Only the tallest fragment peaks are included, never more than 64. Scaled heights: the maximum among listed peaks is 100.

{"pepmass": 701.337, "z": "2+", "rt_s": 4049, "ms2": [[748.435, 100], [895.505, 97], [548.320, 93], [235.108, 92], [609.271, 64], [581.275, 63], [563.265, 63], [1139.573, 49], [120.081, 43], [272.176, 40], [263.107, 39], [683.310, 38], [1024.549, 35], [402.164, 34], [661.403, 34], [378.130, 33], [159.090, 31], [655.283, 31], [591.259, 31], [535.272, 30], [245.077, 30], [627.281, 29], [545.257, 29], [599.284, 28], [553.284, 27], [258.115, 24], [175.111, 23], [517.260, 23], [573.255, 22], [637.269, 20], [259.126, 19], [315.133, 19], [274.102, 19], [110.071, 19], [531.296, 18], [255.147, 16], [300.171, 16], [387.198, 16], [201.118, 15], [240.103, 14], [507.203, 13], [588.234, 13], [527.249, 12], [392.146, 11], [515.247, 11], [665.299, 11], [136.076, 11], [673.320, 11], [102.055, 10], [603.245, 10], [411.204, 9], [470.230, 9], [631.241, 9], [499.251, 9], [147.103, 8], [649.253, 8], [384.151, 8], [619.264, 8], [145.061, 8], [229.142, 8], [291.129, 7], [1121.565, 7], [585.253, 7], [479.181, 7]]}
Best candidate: DFDEFSLPYLR
Confidence: 0.99
Not ruled out: none
Explained intensity: 38% | Observed mass: 1400.659 Da
Annotation: 748.435 -> y(6), 895.505 -> y(7), 548.320 -> y(4), 235.108 -> a(2), 1139.573 -> y(9), 120.081 -> imm(F), 1024.549 -> y(8), 661.403 -> y(5), 378.130 -> b(3), 531.296 -> y(4)-NH3, 392.146 -> internal-FDE, 136.076 -> imm(Y), 102.055 -> imm(E), 1121.565 -> y(9)-H2O, 479.181 -> internal-DEFS

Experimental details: The digesting enzyme was trypsin.